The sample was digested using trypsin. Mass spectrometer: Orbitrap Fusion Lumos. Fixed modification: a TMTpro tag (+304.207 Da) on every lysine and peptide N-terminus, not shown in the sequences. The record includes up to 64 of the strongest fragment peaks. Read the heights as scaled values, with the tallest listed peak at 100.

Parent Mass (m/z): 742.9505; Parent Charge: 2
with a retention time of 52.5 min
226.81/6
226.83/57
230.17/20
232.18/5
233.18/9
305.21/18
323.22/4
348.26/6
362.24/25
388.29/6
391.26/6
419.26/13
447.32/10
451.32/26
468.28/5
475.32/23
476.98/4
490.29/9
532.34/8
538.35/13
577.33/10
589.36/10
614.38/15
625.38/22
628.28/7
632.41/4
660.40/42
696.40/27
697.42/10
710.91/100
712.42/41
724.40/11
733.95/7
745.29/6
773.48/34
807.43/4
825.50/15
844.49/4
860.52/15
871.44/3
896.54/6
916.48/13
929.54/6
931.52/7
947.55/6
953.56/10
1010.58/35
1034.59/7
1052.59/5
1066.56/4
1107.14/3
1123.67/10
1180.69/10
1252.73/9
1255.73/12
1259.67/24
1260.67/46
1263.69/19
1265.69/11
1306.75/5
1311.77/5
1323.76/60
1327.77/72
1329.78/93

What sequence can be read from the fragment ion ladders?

A neutral mass of 1483.886 Da follows from the precursor at m/z 742.9505 with charge 2+.

y ions in order from the C-terminus, measured from water plus a proton (19.018):
y1 451.32: +432.30 = K(+304.21)
y2 538.35: +87.03 = S
y3 625.38: +87.03 = S
y4 712.42: +87.04 = S
y5 825.50: +113.08 = L/I
y6 896.54: +71.04 = A
y7 953.56: +57.02 = G
y8 1010.58: +57.02 = G
y9 1123.67: +113.09 = L/I
Last y ion to whole peptide (MH+): 361.22 = G with the terminal +304.21

The b series goes from the N-terminus, and its starting value is a proton (1.007):
b1 362.24: +361.23 = G with the terminal +304.21
b2 475.32: +113.08 = L/I
b3 532.34: +57.02 = G
b4 589.36: +57.02 = G
b5 660.40: +71.04 = A
b6 773.48: +113.08 = L/I
b7 860.52: +87.04 = S
b8 947.55: +87.03 = S
b9 1034.59: +87.04 = S
Delta (MH+ - H2O - last b): 432.29 = K(+304.21)

GIGGAISSSK is the matched peptide, and its calculated mass is 1483.886 Da. The ladders do not distinguish L from I.

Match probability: 99%
Assigned peaks:
660.40 → b5+
712.42 → y4+
1010.58 → y8+
773.48 → b6+
451.32 → y1+
362.24 → b1+
475.32 → b2+
625.38 → y3+
305.21 → cleaved tag
860.52 → b7+
825.50 → y5+
538.35 → y2+
589.36 → b4+
447.32 → a2+
1123.67 → y9+
953.56 → y7+
532.34 → b3+
1034.59 → b9+
733.95 → p-H2O++
896.54 → y6+
929.54 → b8-H2O+
947.55 → b8+
468.28 → y7-H2O++
632.41 → a5+